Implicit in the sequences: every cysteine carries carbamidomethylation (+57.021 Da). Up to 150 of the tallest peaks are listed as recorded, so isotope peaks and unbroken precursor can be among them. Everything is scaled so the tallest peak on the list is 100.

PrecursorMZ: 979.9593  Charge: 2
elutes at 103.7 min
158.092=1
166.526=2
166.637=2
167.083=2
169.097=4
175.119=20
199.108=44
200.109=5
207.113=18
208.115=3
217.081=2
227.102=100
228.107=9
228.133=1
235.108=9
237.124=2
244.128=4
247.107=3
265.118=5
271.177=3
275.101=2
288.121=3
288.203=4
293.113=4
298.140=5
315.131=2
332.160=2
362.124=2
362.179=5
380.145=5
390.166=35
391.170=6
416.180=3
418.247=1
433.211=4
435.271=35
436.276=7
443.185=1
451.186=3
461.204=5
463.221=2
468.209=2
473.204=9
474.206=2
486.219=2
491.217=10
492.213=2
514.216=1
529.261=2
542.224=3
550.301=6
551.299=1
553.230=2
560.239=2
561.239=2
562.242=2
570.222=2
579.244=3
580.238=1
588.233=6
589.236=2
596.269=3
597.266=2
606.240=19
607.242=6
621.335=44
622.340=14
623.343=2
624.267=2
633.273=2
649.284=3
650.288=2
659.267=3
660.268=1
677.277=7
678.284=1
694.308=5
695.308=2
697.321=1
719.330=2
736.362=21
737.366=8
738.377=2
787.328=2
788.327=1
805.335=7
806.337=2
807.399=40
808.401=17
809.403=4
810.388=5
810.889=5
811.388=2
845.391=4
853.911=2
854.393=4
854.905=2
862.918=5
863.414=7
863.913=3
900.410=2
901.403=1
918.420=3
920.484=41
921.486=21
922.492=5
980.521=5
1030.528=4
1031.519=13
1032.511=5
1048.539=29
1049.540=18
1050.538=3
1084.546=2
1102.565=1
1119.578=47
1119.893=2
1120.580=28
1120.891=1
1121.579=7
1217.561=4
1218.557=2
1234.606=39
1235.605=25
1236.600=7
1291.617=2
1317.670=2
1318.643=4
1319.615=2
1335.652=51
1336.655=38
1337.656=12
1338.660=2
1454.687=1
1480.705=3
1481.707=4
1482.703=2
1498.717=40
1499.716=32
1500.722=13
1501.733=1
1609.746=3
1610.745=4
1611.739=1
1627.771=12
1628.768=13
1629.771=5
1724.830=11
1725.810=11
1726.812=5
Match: YAPEYTDAQLADADFLR
Posterior probability: 0.99
PTMs: none; Elemental formula: C88H127N21O30; Theoretical neutral mass: 1957.9058 Da; Intensity explained: 84%; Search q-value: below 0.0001; Protein match: Lysine--tRNA ligase (lysS, Q1LPK6); Location: 341-357; Species: Cupriavidus metallidurans; Residues whose order the peaks leave open: Y1-A2
Labelled peaks: 227.10 (internal PE), 1335.65 (y12), 1119.58 (y10), 199.11 (internal PE-28), 621.34 (y5), 920.48 (y8), 807.40 (y7), 1498.72 (y13), 1234.61 (y11), 1336.66 (y12 isotope), 435.27 (y3), 390.17 (internal PEY), 1499.72 (y13 isotope), 1048.54 (y9), 1120.58 (y10 isotope), 1235.61 (y11 isotope), 921.49 (y8 isotope), 736.36 (y6), 175.12 (y1), 606.24 (internal PEYTD), 207.11 (a2), 1049.54 (y9 isotope), 808.40 (y7 isotope), 622.34 (y5 isotope), 1500.72 (y13 2nd isotope), 1628.77 (y14 isotope), 1031.52 (y9-17), 1337.66 (y12 2nd isotope), 1627.77 (y14), 491.22 (internal PEYT), 228.11 (internal PE isotope), 235.11 (b2), 737.37 (y6 isotope), 436.28 (y3 isotope), 1236.60 (y11 2nd isotope), 1121.58 (y10 2nd isotope), 677.28 (internal PEYTDA), 391.17 (internal PEY isotope), 550.30 (y4), 607.24 (internal PEYTD isotope), 298.14 (internal APE), 922.49 (y8 2nd isotope), 200.11 (internal PE-28 isotope), 380.15 (internal YTD), 265.12 (internal YT), 461.20 (b4), 1629.77 (y14 2nd isotope), 288.20 (y2), 1030.53 (y9-18), 854.39 (y15-17(2+)), 433.21 (a4), 1481.71 (y13-18 isotope), 169.10 (internal AP), 1610.75 (y14-17), 809.40 (y7 2nd isotope), 293.11 (internal EY), 596.27 (a5), 416.18 (internal TDAQ), 1050.54 (y9 2nd isotope), 208.12 (a2 isotope), 288.12 (internal TDA), 1609.75 (y14-18), 451.19 (internal YTDA), 247.11 (internal YT-18), 1480.71 (y13-18), 271.18 (y2-17), 719.33 (y6-17), 853.91 (y15-18(2+)), 315.13 (internal DAQ), 237.12 (internal YT-28), 624.27 (b5), 1482.70 (y13-18 2nd isotope), 217.08 (internal TD), 1338.66 (y12 3rd isotope), 623.34 (y5 2nd isotope), 275.10 (internal EY-18), 332.16 (b3), 1611.74 (y14-17 isotope), 551.30 (y4 isotope), 678.28 (internal PEYTDA isotope), 158.09 (y1-17), 418.25 (y3-17), 1501.73 (y13 3rd isotope)

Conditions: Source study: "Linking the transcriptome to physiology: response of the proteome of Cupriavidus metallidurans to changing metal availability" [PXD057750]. Sample species: Cupriavidus metallidurans CH34. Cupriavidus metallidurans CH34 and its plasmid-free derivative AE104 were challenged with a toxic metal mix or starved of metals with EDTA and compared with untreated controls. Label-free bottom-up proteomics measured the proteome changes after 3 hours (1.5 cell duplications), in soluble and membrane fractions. enzyme=trypsin. The peptide ions were fragmented by HCD; the mass spectrometer was Orbitrap Exploris 480.